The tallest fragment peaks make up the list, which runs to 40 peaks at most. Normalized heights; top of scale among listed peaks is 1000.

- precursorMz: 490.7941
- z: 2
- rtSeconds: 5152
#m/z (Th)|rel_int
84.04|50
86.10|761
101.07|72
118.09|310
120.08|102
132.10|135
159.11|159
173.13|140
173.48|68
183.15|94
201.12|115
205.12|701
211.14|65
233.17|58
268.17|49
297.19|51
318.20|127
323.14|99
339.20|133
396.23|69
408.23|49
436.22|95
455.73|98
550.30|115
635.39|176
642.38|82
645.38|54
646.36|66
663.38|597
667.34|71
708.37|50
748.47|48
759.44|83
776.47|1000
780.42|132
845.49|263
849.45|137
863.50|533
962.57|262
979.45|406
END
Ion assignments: 84.04 is imm. Q-NH3 | 86.10 is imm. L/I | 101.07 is imm. Q | 118.09 is y1 | 173.13 is int. LS-CO | 183.15 is a2 | 201.12 is int. LS | 205.12 is y2 | 211.14 is b2 | 268.17 is int. PGL | 318.20 is y3 | 339.20 is b3 | 396.23 is b4 | 550.30 is b6 | 635.39 is a7 | 642.38 is y7 | 645.38 is b7-H2O | 646.36 is b7-NH3 | 663.38 is b7 | 748.47 is a8 | 759.44 is b8-NH3 | 776.47 is b8 | 845.49 is b9-H2O | 863.50 is b9
Candidate: PLQGPGLLSV (secure)
Modified residues: none
Calculated mass: 979.5702 Da
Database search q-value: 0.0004
Residues whose order the peaks leave open: P1-L2, P5-G6

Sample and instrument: Source organism: Homo sapiens. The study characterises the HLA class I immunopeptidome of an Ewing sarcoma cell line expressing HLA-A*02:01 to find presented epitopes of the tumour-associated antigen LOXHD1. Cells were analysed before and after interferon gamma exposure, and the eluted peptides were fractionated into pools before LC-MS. Sample details: run type: fraction series; strain: SK-N-MC expressing HLA-A*02:01; material: cells; health: Ewing sarcoma; treatment: untreated; extract: HLA class I peptides (bb7.2 immunoprecipitation); fraction: 6. These are peptides measured without any protease digest. Mass spectrometer used: Orbitrap Fusion.